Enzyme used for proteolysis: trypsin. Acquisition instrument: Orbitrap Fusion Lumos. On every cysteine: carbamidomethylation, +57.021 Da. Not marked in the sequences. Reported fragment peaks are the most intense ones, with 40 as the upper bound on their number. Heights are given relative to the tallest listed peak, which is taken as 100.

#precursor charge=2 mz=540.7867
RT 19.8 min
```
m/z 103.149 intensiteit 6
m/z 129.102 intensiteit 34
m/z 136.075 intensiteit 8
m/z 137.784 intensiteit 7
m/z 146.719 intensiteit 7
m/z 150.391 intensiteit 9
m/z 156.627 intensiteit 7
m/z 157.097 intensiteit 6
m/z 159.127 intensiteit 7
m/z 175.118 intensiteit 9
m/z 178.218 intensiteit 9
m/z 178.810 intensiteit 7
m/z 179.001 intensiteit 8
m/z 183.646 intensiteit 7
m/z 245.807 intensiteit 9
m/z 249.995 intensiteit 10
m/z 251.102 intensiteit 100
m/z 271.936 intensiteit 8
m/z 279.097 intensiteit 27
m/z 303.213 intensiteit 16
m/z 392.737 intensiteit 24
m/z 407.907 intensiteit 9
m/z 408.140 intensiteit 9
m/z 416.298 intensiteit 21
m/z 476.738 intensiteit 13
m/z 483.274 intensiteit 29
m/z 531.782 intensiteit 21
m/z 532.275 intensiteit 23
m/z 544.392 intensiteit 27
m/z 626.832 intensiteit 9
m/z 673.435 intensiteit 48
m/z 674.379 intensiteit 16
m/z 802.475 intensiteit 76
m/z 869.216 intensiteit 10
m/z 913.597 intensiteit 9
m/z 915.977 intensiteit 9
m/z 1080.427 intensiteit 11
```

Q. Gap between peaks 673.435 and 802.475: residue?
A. The gap amounts to 129.040; the matching residue is glutamate (E) at residue mass 129.043.

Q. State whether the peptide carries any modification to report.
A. The answer is no.

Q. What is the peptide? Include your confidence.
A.
  DYEEKIRK: confident

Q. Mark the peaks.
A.
  129.102 y1-H2O
  136.075 immonium Y
  251.102 a2
  279.097 b2
  303.213 y2
  392.737 y6-H2O^2
  408.140 b3
  416.298 y3
  483.274 y7^2
  531.782 prec-H2O^2
  532.275 prec-NH3^2
  544.392 y4
  673.435 y5
  802.475 y6

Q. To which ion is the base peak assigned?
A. m/z 251.102 = a2; the first 2 residues (DY), charge 1+, minus CO.